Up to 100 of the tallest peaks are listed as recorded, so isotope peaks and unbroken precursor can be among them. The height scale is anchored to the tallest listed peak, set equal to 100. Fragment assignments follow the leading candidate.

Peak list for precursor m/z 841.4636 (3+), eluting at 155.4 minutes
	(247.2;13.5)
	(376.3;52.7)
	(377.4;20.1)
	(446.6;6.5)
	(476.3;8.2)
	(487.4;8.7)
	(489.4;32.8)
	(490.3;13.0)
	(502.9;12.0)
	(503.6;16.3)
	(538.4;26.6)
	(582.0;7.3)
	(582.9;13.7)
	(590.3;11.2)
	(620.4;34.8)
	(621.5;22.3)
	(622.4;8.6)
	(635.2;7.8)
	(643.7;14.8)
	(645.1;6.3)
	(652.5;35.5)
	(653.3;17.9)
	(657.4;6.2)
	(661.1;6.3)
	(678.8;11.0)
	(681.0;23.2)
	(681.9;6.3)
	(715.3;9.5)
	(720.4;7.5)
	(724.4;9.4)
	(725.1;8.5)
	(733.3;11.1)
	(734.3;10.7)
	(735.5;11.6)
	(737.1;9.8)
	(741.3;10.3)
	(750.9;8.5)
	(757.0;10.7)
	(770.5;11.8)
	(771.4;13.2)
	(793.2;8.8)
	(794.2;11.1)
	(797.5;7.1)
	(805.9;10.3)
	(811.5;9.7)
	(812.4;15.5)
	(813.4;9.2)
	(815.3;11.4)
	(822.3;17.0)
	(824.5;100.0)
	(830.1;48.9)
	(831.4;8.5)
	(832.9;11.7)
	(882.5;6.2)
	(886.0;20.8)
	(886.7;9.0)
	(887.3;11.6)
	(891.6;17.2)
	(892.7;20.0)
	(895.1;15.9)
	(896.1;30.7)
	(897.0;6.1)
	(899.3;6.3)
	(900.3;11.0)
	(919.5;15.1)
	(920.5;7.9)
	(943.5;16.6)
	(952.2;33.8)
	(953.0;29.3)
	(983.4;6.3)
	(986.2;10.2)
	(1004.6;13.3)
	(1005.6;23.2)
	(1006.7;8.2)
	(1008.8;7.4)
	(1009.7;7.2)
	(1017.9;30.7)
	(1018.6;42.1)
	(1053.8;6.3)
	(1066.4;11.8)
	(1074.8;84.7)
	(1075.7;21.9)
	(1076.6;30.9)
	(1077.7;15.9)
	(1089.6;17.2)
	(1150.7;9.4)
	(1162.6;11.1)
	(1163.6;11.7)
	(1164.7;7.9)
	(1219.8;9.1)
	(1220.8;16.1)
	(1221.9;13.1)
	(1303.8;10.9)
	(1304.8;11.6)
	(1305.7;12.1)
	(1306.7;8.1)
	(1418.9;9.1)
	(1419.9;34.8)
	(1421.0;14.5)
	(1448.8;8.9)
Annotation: 376.3 y(1), 489.4 y(2), 620.4 y(3), 919.5 y(6), 1303.8 y(10), 652.5 y(10)²⁺, 681.0 y(11)²⁺, 724.4 y(12)²⁺, 476.3 b(2), 891.6 b(6), 1004.6 b(7), 1162.6 b(9), 582.0 b(9)²⁺, 1219.8 b(10), 952.2 b(17)²⁺, 1017.9 b(18)²⁺, 490.3 y(2)+i, 920.5 y(6)+i
Likeliest peptide: [+229.1629]-FVNPFGLASGPGTEN[+0.9840]AIMIK[+229.1629] (fairly confident, 85%); alternatively anything else (doubtful, 15%)
Mods: a TMT 6/10/11-plex tag on the N-terminus, deamidation on N15 and a TMT 6/10/11-plex tag on K20
Precursor mass error: +1.3 ppm
Bonds covered: 10 of 19
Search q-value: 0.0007
Protein match: dihydropyrimidine dehydrogenase (NADP(+)) (PAPYR_2780, A0ABQ8UP25)
Protein's organism: Paratrimastix pyriformis
Observed mass: 2521.369 Da
Residues whose order the peaks leave open: F1-V2, N3-G6, P11-E14, N15-I17

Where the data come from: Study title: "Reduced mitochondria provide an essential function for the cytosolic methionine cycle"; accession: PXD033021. This one is from Paratrimastix pyriformis. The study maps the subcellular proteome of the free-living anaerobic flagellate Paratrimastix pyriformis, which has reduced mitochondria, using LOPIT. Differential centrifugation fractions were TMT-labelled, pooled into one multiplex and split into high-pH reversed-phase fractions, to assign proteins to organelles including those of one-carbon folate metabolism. Sample conditions: material: cells; tmt channels: differential centrifugation subcellular fractions (LOPIT). Protease for the digest: trypsin. Run on Orbitrap Fusion, fragmented with CID. Low-resolution MS/MS; allow 0.5 m/z on fragment masses.